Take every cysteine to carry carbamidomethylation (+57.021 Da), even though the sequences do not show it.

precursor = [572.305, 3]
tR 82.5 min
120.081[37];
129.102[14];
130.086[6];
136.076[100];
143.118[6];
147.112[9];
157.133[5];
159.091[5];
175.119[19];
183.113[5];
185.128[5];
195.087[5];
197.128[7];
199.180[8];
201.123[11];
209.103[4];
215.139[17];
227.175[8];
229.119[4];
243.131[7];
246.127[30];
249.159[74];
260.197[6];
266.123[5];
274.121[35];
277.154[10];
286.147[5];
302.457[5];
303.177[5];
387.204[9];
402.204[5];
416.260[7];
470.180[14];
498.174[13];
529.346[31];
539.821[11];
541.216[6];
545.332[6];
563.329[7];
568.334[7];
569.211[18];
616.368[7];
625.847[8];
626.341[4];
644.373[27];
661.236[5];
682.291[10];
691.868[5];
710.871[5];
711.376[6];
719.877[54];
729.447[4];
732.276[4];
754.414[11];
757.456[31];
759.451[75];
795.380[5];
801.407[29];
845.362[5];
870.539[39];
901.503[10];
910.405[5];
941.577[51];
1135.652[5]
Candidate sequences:
1) LYGMDGHALIDLLQR (99%)
Modified residues: none; Calculated mass: 1713.8872 Da; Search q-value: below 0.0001
Peak identities: {"136.076": "immonium Y", "157.133": "internal AL-CO", "175.119": "y1+", "185.128": "internal AL", "195.087": "internal GH", "199.180": "internal LI-CO", "201.123": "internal ID-CO", "209.103": "internal HA", "227.175": "internal LI", "229.119": "internal ID", "249.159": "a2+", "266.123": "internal GHA", "277.154": "b2+", "303.177": "y2+", "416.260": "y3+", "529.346": "y4+", "539.821": "y9++", "568.334": "y10++", "625.847": "y11++", "644.373": "y5+", "710.871": "y13-H2O++", "711.376": "y13-H2O++ 13C", "719.877": "y13++", "757.456": "y6+", "801.407": "y14++", "845.362": "b8+", "870.539": "y7+", "941.577": "y8+", "1135.652": "y10+"}

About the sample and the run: The sample analysed here came from Nasonia vitripennis. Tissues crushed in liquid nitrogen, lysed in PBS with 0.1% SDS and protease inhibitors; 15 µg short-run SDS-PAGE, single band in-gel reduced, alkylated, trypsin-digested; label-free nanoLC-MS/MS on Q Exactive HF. Protein digestion was performed with trypsin. Spectra were acquired on Q Exactive HF.